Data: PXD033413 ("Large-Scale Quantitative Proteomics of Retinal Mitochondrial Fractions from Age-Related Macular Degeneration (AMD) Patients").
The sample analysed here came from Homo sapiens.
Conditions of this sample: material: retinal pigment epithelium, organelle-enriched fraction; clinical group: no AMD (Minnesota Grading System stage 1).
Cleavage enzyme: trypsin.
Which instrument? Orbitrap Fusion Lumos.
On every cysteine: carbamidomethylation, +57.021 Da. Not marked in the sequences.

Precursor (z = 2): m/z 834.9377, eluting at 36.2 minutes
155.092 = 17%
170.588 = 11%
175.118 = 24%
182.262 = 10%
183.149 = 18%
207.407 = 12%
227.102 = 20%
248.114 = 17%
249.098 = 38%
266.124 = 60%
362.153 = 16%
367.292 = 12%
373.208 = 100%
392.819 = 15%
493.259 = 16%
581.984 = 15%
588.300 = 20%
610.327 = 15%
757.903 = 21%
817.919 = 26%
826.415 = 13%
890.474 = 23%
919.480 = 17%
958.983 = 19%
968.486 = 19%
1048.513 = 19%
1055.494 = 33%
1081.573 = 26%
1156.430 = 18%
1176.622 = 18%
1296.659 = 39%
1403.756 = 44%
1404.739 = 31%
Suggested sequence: HQNLKEFALTNPEK, 99%
Molecular formula: C74H117N21O23
Mass error: -1.4 ppm
Explained intensity: 63%
Bonds covered: 7 of 13
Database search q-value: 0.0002
Species: Homo sapiens
Cleavage: one end was not made by the enzyme
Interpreted peaks:
227.102: int PE
248.114: b(2)-H2O
249.098: b(2)-NH3
266.124: b(2)
362.153: b(3)-H2O
373.208: y(3)
493.259: b(4)
588.300: y(5)
757.903: y(13)-NH3++
826.415: precursor-NH3++
919.480: y(8)
968.486: b(8)
1048.513: y(9)
1081.573: b(9)
1176.622: y(10)
1296.659: b(11)
1403.756: y(12)